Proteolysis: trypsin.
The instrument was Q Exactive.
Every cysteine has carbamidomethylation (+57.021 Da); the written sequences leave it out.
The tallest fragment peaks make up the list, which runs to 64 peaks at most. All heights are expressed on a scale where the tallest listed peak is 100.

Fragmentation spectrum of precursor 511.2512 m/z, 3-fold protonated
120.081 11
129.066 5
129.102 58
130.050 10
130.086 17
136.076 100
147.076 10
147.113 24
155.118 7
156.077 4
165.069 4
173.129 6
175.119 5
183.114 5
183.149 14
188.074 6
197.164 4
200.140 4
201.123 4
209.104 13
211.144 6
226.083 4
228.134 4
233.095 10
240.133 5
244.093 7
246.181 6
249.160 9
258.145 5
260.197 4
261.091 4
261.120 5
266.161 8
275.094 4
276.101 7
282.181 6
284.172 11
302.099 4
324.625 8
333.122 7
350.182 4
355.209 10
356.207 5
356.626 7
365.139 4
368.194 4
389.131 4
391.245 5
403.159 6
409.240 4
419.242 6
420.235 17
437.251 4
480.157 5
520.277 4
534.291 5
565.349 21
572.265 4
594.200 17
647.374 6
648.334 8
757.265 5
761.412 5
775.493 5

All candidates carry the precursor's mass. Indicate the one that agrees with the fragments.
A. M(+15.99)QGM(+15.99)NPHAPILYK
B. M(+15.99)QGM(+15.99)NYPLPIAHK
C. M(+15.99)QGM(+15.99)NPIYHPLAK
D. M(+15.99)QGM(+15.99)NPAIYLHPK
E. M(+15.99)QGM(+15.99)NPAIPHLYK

Candidate B, M(+15.99)QGM(+15.99)NYPLPIAHK.

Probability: 0.99
Peak identities: 136.08 is imm Y, 129.10 is y1-H2O, 147.11 is y1, 565.35 is y5, 130.09 is y1-NH3, 594.20 is b5, 284.17 is y2, 355.21 is y3, 266.16 is y2-H2O, 333.12 is b3, 276.10 is b2, 282.18 is PIA internal, 419.24 is PIAH internal, 757.27 is b6, 480.16 is b4